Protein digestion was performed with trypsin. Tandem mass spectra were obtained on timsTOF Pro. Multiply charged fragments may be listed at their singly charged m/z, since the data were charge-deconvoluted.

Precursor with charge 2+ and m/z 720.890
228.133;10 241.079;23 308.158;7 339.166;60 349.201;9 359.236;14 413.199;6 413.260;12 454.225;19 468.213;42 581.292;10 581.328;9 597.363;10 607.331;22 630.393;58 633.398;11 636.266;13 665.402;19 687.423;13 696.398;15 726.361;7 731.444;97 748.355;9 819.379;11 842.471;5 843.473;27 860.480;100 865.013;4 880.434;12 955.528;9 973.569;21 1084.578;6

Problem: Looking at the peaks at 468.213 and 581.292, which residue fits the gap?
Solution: A difference of 113.079 is observed; it matches leucine or isoleucine (L/I), residue mass 113.084.

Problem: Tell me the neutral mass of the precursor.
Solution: Using (m/z − 1.00728) × 2, the mass is 1439.765 Da.

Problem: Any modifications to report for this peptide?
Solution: Yes: cyclisation to pyroglutamate on the N-terminus.

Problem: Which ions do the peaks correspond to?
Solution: y_8 860.480, y_7 731.444, b_3 339.166, y_6 630.393, b_4 468.213, y_8-NH3 843.473, y_11-NH3 2+ 607.331, y_9 973.569, y_3 359.236, b_5 581.292, internal-VQ 228.133, y_8-H2O 842.471

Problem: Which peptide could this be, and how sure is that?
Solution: [Gln->pyro-Glu]-QVQELETSLAALR
Estimated confidence: very strong